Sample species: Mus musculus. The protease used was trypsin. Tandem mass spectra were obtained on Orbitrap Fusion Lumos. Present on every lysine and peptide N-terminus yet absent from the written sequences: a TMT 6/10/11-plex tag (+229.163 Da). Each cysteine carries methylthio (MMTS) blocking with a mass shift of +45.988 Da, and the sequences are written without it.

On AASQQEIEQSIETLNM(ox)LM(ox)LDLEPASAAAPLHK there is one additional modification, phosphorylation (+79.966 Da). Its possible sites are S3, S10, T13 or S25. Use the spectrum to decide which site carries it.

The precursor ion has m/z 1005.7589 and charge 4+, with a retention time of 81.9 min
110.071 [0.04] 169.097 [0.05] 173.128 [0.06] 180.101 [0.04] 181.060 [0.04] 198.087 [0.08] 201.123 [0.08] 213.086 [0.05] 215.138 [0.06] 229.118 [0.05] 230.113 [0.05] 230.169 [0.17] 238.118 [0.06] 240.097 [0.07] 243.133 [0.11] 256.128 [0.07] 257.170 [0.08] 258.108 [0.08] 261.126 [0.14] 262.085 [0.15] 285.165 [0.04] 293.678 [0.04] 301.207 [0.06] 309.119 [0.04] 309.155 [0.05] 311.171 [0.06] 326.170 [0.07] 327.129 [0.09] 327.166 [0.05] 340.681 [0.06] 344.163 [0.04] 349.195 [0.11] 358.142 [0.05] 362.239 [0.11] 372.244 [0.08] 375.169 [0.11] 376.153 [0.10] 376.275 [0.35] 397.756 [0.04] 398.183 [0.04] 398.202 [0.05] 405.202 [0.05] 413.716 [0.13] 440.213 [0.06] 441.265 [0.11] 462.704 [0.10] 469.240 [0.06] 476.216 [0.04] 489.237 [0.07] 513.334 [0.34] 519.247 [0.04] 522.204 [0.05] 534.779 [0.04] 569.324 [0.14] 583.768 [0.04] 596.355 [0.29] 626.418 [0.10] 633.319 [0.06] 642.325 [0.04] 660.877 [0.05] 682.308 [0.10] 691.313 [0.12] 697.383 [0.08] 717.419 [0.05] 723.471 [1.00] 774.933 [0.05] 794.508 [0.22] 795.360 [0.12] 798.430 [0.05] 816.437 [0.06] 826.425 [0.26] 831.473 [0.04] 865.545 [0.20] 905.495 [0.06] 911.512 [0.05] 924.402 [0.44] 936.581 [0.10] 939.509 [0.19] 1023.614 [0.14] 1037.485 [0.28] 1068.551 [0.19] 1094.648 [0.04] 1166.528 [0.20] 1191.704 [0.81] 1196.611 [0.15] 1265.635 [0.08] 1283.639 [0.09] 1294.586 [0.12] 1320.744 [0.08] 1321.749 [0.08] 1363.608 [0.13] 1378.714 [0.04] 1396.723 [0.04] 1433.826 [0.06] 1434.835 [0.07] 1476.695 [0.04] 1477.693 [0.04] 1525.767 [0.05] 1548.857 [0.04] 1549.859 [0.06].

The modification sits at S3, so the peptide is AAS(ph)QQEIEQSIETLNM(ox)LM(ox)LDLEPASAAAPLHK. Ion(s) b6 at 924.402, b7 at 1037.485 and b8 at 1166.528: match for S3, no match for S10. When tested against b6 at 924.402, b7 at 1037.485 and b8 at 1166.528, the placement at S3 holds and the placement at T13 does not. Judged by y10^2 at 596.355, b6 at 924.402 and y10 at 1191.704, the fit is to S3 and not to S25.

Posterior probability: 0.99
Explained peaks: [(110.071, "imm. H"), (169.097, "int. PA"), (173.128, "int. SI-CO"), (201.123, "int. SI"), (215.138, "int. TL"), (229.118, "int. LD"), (230.113, "int. ASA"), (230.169, "cleaved tag"), (238.118, "int. PAS-H2O"), (240.097, "int. QE-H2O"), (243.133, "int. EI"), (256.128, "int. PAS"), (257.170, "y2^2"), (258.108, "int. QE"), (261.126, "int. M(ox)L"), (262.085, "int. NM(ox)"), (301.207, "b1"), (311.171, "int. AAAP"), (327.166, "int. PASA"), (362.239, "y4^2"), (372.244, "b2"), (375.169, "int. LNM(ox)"), (376.153, "int. M(ox)LD"), (376.275, "y1"), (397.756, "y5^2"), (398.202, "int. PASAA"), (441.265, "b3-H3PO4"), (469.240, "int. PASAAA"), (476.216, "int. TLNM(ox)"), (489.237, "int. LM(ox)LD"), (513.334, "y2"), (522.204, "int. NM(ox)LM(ox)"), (569.324, "b4-H3PO4"), (596.355, "y10^2"), (626.418, "y3"), (660.877, "y11^2"), (697.383, "b5-H3PO4"), (717.419, "y12^2"), (723.471, "y4"), (774.933, "y13^2"), (794.508, "y5"), (795.360, "b5"), (826.425, "b6-H3PO4"), (831.473, "y14^2"), (865.545, "y6"), (924.402, "b6"), (936.581, "y7"), (939.509, "b7-H3PO4"), (1023.614, "y8"), (1037.485, "b7"), (1068.551, "b8-H3PO4"), (1094.648, "y9"), (1166.528, "b8"), (1191.704, "y10"), (1196.611, "b9-H3PO4"), (1283.639, "b10-H3PO4"), (1294.586, "b9"), (1320.744, "y11"), (1321.749, "y11 iso1"), (1363.608, "b10-H2O"), (1396.723, "b11-H3PO4"), (1433.826, "y12"), (1434.835, "y12 iso1"), (1476.695, "b11-H2O"), (1477.693, "b11-H2O iso1"), (1525.767, "b12-H3PO4"), (1548.857, "y13"), (1549.859, "y13 iso1")]